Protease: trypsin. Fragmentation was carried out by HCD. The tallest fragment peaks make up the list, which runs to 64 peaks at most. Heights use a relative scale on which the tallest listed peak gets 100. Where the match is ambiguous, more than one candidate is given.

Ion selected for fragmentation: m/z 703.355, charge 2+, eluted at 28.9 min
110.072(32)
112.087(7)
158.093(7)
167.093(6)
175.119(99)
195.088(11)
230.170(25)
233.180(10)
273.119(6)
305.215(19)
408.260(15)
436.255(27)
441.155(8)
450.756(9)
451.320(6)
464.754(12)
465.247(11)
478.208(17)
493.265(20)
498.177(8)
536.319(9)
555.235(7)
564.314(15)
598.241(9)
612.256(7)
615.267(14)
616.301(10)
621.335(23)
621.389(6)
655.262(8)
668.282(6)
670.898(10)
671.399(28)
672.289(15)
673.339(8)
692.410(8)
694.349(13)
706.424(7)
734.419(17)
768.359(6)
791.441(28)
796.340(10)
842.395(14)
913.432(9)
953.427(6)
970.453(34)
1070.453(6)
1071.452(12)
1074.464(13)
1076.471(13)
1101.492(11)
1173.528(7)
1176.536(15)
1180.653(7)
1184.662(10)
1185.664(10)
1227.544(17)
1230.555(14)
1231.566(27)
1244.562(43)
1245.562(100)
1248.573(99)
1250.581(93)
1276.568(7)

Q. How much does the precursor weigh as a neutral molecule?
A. 1404.695 Da, calculated as (m/z − 1.00728) × 2.

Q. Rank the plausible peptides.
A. (tmtpro)-MGAGLGHGMDR (99%)

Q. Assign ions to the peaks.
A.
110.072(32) imm(H)
112.087(7) imm(R-NH3)
158.093(7) y1-NH3
167.093(6) int(GH-CO)
175.119(99) y1
195.088(11) int(GH)
230.170(25) ?
233.180(10) ?
273.119(6) y2-NH3
305.215(19) cleaved tag
408.260(15) a1
436.255(27) b1
441.155(8) int(HGMD)
450.756(9) ?
451.320(6) ?
464.754(12) b7++
465.247(11) ?
478.208(17) y4
493.265(20) b8++
498.177(8) ?
536.319(9) a3
555.235(7) ?
564.314(15) b3
598.241(9) y5-NH3
612.256(7) ?
615.267(14) y5
616.301(10) b10++
621.335(23) b4
621.389(6) ?
655.262(8) y6-NH3
668.282(6) ?
670.898(10) ?
671.399(28) ?
672.289(15) y6
673.339(8) ?
692.410(8) ?
694.349(13) prec-H2O++
706.424(7) a5
734.419(17) b5
768.359(6) ?
791.441(28) b6
796.340(10) ?
842.395(14) y8
913.432(9) y9
953.427(6) y10-NH3
970.453(34) y10
1070.453(6) ?
1071.452(12) ?
1074.464(13) ?
1076.471(13) ?
1101.492(11) ?
1173.528(7) ?
1176.536(15) ?
1180.653(7) ?
1184.662(10) ?
1185.664(10) ?
1227.544(17) ?
1230.555(14) ?
1231.566(27) ?
1244.562(43) ?
1245.562(100) ?
1248.573(99) ?
1250.581(93) ?
1276.568(7) ?

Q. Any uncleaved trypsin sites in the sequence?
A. No site was missed.